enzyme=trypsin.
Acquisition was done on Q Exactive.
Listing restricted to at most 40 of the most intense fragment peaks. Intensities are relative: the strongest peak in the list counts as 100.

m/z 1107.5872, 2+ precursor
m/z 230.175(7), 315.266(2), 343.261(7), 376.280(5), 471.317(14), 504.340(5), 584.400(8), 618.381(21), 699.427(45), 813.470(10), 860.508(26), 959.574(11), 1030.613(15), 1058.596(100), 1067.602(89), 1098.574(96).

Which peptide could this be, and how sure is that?
(tmt)-LQLDNQY(ph)AVLENQK(tmt) 0.99

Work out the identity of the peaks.
y1 at 376.280, b2 at 471.317, y2 at 504.340, b3 at 584.400, y3 at 618.381, b4 at 699.427, b5 at 813.470, y5 at 860.508, y6 at 959.574, y7 at 1030.613, p-H3PO4++ at 1058.596, p-H2O++ at 1098.574

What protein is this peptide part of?
Protein CDV3 homolog (CDV3, Q9UKY7), residues 238 to 251.